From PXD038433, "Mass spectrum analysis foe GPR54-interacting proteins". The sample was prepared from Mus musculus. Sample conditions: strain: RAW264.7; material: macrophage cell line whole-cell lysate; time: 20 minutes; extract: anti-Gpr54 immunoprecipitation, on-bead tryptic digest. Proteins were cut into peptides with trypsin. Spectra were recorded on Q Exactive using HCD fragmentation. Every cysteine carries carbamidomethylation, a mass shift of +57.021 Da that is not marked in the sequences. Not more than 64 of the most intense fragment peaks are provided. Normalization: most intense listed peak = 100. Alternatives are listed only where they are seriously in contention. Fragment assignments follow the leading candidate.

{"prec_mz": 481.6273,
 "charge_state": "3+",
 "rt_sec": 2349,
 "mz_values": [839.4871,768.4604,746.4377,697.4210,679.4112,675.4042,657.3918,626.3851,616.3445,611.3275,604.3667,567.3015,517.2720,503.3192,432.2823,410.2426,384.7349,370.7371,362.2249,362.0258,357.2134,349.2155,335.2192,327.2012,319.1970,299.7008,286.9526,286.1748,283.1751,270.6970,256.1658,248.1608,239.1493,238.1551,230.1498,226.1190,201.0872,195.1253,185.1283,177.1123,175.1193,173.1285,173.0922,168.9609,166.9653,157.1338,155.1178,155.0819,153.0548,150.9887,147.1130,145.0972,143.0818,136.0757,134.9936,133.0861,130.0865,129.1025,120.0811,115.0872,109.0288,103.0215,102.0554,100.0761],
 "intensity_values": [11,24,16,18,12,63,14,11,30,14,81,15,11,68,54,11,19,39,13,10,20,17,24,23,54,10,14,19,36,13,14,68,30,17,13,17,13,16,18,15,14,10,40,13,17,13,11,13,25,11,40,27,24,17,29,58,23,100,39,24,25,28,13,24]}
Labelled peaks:
- 147.1130: y_1 +K
- 248.1608: y_2 +T
- 319.1970: y_3 +A
- 432.2823: y_4 +L
- 503.3192: y_5 +A
- 604.3667: y_6 +T
- 675.4042: y_7 +A
- 746.4377: y_8 +A
- 256.1658: b_2 +VK[Formyl]
- 626.3851: b_5 +KLE
- 697.4210: b_6 +A
- 349.2155: b_6^2
- 768.4604: b_7 +A
- 384.7349: b_7^2
- 129.1025: y_1-18
- 130.0865: y_1-17
- 230.1498: y_2-18
- 657.3918: y_7-18
- 238.1551: b_2-18
- 679.4112: b_6-18
- 286.1748: internal TAL
- 357.2134: internal ATAL
- 102.0554: Imm-E
Peptide: VK[Formyl]KLEAAATALATK
Probability: 50%
Also possible: [Formyl]-VKKLEAAATALATK, 35%
Protein: Large ribosomal subunit protein uL4 (Rpl4, Q9D8E6)
Location: 351-364